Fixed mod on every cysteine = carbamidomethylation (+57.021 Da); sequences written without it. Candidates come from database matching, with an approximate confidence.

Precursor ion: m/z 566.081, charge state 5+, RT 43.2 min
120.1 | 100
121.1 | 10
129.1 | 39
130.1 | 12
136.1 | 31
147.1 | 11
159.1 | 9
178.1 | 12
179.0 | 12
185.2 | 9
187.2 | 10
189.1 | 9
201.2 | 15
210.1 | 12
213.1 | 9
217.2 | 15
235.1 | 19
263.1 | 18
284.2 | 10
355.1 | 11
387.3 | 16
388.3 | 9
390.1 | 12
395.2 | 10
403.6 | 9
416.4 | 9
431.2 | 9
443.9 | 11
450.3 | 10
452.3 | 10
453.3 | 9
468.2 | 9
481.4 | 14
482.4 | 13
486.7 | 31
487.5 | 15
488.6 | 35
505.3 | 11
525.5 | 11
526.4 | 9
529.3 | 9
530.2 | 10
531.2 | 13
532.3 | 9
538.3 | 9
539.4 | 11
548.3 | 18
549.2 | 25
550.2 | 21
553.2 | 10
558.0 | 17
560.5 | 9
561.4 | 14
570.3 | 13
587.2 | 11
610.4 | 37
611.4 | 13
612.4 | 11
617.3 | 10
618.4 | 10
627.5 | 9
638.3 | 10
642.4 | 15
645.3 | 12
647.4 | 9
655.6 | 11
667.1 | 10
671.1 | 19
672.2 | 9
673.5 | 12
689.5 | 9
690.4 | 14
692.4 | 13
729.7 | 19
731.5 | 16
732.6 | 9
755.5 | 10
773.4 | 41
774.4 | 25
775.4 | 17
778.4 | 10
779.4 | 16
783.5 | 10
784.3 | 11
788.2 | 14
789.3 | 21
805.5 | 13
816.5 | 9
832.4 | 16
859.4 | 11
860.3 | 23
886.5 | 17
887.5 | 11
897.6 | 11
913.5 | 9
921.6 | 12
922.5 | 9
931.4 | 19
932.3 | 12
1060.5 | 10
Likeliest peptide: FDTNSHNHDALLKNYGLLYCFRK 99%
Modifications: only the fixed ones | Formula: C127H188N36O36S | Explained intensity: 27% | Bonds covered: 8 of 22 | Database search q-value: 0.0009 | Neutral mass: 2825.369 Da | Order taken from the database: F1-D2, T3-A10, K13-L17, F21-R22
Ions assigned: 147.1 -> y(1)+, 450.3 -> y(3)+, 610.4 -> y(4)+, 773.4 -> y(5)+, 886.5 -> y(6)+, 731.5 -> y(11)++, 263.1 -> b(2)+, 570.3 -> b(10)++, 129.1 -> y(1)-H2O+, 235.1 -> a(2)+, 120.1 -> imm F, 136.1 -> imm Y, 611.4 -> y(4)+ M+1, 774.4 -> y(5)+ M+1, 887.5 -> y(6)+ M+1

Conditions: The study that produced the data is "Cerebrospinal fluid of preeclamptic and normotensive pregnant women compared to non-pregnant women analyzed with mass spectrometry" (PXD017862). Sample origin: Homo sapiens. CSF (1 mL) taken before anesthetic administration, centrifuged within one hour, stored at -80 °C; label-free LC-MS/MS on an Orbitrap Fusion Lumos. Experimental condition: material: cerebrospinal fluid. Digested with trypsin. The instrument in this experiment was Orbitrap Fusion Lumos. Fragment tolerance: 0.5 m/z.